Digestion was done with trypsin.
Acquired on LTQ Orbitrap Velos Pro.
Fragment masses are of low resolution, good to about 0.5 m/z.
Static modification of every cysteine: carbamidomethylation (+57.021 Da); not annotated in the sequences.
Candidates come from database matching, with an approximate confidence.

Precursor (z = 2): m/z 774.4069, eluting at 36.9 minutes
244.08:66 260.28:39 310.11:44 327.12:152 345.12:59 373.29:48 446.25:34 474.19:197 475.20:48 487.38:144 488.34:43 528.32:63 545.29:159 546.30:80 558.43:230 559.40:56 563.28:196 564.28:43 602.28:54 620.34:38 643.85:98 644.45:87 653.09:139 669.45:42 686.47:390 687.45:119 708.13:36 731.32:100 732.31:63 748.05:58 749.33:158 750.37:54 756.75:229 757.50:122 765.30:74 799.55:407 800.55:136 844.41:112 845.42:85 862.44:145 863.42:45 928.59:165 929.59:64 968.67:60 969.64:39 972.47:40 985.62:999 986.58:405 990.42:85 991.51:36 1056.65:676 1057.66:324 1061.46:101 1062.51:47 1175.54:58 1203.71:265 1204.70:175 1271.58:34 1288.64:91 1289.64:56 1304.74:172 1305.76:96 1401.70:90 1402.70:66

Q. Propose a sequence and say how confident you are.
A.
* DQTFAGEIQANLLK | confident

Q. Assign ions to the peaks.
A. 244.08 is b2, 260.28 is y2, 327.12 is b3-H2O, 345.12 is b3, 373.29 is y3, 474.19 is b4-H2O, 487.38 is y4, 488.34 is y4 isotope, 545.29 is b5-H2O, 558.43 is y5, 559.40 is y5 isotope, 563.28 is b5, 564.28 is b5 isotope, 602.28 is b6-H2O, 620.34 is b6, 653.09 is y12(2+), 669.45 is y6-NH3, 686.47 is y6, 687.45 is y6 isotope, 731.32 is b7-H2O, 749.33 is b7, 750.37 is b7 isotope, 799.55 is y7, 800.55 is y7 isotope, 844.41 is b8-H2O, 862.44 is b8, 863.42 is b8 isotope, 928.59 is y8, 929.59 is y8 isotope, 968.67 is y9-NH3, 969.64 is y9-NH3 isotope, 972.47 is b9-H2O, 985.62 is y9, 986.58 is y9 isotope, 990.42 is b9, 991.51 is b9 isotope, 1056.65 is y10, 1057.66 is y10 isotope, 1061.46 is b10, 1062.51 is b10 isotope, 1175.54 is b11, 1203.71 is y11, 1204.70 is y11 isotope, 1271.58 is b12-NH3, 1288.64 is b12, 1289.64 is b12 isotope, 1304.74 is y12, 1305.76 is y12 isotope, 1401.70 is b13, 1402.70 is b13 isotope

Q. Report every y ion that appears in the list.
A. y2, y3, y4, y5, y6, y7, y8, y9, y10, y11 and y12.

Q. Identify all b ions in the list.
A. b2, b3, b5, b6, b7, b8, b9, b10, b11, b12 and b13.

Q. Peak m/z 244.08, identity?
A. What appears at m/z 244.08 is b2, namely the first 2 residues (DQ), charge 1+.